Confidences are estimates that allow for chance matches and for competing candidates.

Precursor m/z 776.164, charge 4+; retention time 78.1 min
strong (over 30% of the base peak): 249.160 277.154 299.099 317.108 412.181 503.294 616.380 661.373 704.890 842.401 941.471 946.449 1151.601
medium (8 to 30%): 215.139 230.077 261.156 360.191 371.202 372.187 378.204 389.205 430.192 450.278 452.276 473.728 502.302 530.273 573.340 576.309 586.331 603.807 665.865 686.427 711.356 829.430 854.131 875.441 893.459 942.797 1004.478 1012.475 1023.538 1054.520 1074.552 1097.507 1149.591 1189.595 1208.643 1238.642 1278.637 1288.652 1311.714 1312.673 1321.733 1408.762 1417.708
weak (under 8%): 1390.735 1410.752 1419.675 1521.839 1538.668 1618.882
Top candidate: DNSILPPLDKEKGETLLSPLVMCGPHGLK
Assignment confidence: highly likely, 90%
Modified residues: none
Elemental formula: C137H229N35O42S2
Theoretical neutral mass: 3100.6301 Da
Bond coverage: 8 of 28
Residues whose order the peaks leave open: D1-N2, L5-L17, P19-L20, C23-K29
Fragment annotation: b2 230.077 | b3-H2O 299.099 | b3 317.108 | b4-H2O 412.181 | b4 430.192 | y11^2 576.309 | y7 711.356 | y8 842.401 | y9 941.471 | y11 1151.601 | y12 1238.642 | b13-NH3 1390.735
Probable second peptide in the scan: YLTVATVFRGPMSMKEVDEQMLAIQNK (4+), giving y2 261.156 | b2 277.154 | b3 378.204 | y4 502.302 | y10 1189.595 | y11 1288.652

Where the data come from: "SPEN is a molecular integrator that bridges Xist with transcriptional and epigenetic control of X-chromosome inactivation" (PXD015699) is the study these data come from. The analysed material came from Mus musculus. Sample details: material: nuclear extract; extract: GFP-trap immunoprecipitate. The protein sample was treated with trypsin for digestion. Instrument: Q Exactive HF-X (fragmentation by HCD).